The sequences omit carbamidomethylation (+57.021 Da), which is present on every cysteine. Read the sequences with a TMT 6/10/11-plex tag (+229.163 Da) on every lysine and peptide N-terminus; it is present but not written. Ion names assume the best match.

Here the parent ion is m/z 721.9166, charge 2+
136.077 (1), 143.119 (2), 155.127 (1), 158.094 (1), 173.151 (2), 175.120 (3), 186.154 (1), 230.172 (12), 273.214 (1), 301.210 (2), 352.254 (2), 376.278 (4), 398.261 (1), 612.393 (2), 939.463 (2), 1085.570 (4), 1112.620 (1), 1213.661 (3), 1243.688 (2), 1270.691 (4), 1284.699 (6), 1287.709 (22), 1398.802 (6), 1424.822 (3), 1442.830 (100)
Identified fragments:
* 376.28 = y1
* 1112.62 = y9
* 1442.83 = precursor
* 230.17 = intact tag
Top hit: TGTAAAETLK with a sodium ion in place of a proton (+21.982 Da); the site is not settled
Reliability: tentative
Measured neutral mass: 1441.819 Da

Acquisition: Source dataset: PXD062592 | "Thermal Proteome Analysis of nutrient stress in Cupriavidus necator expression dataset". The biological source of the sample is Cupriavidus necator H16. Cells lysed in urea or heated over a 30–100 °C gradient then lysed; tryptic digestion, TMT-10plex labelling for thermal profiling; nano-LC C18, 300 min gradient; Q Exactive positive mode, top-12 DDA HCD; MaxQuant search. The sample: strain: H16; material: cells. Proteins were subjected to digestion with trypsin. Acquisition was done on Q Exactive. Fragment m/z values are singly charged equivalents where a charge could be assigned, and as recorded otherwise.